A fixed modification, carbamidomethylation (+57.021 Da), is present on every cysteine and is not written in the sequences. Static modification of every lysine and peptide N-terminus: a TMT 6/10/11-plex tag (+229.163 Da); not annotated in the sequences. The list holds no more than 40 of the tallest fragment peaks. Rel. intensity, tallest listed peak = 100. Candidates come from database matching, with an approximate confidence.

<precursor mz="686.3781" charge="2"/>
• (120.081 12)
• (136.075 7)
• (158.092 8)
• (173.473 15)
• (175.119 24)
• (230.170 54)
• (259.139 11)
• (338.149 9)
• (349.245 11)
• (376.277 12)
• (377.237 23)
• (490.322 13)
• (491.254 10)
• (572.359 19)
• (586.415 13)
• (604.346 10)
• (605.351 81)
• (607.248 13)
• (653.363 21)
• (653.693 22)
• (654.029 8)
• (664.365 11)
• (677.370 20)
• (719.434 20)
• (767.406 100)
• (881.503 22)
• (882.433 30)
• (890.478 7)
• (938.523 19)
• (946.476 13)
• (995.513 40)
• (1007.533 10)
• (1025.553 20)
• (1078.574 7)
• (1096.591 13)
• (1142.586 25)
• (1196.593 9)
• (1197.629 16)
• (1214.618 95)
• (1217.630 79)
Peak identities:
ion	m/z
y1 +R	175.12
y5	491.25
y6 +L	604.35
y7 +Y	767.41
y8 +D	882.43
y9 +L	995.51
b1 +F	377.24
b2 +L	490.32
b3 +D	605.35
b5 +YL	881.50
b6 +G	938.52
b7 +S	1025.55
b8 +A	1096.59
b9 +T	1197.63
y1-NH3	158.09
y2-NH3	259.14
b7-H2O	1007.53
b8-H2O	1078.57
a1	349.25
prec-H2O²⁺	677.37
immonium F	120.08
immonium Y	136.08
intact tag	230.17
Shortlist:
1. FLDYLGSATR: almost certain
PTMs: only the fixed ones; Residues the ladder does not order: none

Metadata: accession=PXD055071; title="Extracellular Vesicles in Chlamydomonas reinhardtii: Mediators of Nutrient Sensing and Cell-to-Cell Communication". Origin (species): Chlamydomonas reinhardtii. Conditions of this sample: material: extracellular vesicles from culture medium. Protein digestion was performed with trypsin. Peptides were fragmented with HCD and the spectra were recorded on Orbitrap Fusion.